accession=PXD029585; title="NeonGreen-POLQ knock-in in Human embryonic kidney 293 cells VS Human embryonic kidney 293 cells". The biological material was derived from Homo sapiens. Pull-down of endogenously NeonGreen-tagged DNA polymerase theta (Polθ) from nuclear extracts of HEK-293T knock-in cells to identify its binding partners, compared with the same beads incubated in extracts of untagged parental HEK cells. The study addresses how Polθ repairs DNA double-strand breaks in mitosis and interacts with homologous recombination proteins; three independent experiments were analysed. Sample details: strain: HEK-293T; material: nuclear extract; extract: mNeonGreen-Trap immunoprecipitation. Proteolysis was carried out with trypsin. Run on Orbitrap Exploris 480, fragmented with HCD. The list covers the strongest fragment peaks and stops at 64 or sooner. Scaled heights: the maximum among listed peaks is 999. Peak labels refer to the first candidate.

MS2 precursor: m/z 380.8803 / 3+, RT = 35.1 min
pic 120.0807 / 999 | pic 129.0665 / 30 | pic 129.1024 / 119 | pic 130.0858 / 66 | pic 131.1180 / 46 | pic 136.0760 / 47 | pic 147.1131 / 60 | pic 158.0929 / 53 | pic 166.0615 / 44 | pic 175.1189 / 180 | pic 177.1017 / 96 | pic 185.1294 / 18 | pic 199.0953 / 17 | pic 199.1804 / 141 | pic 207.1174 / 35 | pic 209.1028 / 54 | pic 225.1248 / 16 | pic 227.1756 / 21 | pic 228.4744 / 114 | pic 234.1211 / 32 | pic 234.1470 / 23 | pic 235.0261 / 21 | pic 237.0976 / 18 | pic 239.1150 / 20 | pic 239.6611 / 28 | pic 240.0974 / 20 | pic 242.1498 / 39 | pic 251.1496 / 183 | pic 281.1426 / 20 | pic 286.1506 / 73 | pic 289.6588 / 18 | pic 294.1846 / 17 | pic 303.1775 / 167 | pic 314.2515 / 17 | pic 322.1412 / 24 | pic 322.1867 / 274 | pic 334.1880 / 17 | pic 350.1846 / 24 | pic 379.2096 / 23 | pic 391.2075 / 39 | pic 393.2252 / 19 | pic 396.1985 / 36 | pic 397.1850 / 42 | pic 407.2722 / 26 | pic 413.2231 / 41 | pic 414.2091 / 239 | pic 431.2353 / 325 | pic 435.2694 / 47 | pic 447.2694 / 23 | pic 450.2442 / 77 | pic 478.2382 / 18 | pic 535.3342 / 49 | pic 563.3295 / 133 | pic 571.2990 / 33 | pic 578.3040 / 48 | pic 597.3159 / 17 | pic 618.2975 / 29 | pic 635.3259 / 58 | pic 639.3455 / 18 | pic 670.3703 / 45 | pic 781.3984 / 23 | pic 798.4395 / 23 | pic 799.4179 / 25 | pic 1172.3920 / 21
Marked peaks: 175.1189 (y1), 303.1775 (y2), 431.2353 (y3), 578.3040 (y4), 289.6588 (y4++), 635.3259 (y5), 251.1496 (b2), 322.1867 (b3), 435.2694 (b4), 563.3295 (b6), 158.0929 (y1-NH3), 286.1506 (y2-NH3), 413.2231 (y3-H2O), 414.2091 (y3-NH3), 281.1426 (y4-NH3++), 618.2975 (y5-NH3), 535.3342 (a6), 129.0665 (internal AG), 185.1294 (internal AL), 209.1028 (internal HA), 242.1498 (internal LAG), 393.2252 (internal HALA), 120.0807 (Imm-F)
Peptide call: LHALAGFQQR
Chance of being right: 99%
PTMs: none | Elemental formula: C51H81N17O13 | Precursor error: -0.8 ppm | Bond coverage: 8 of 9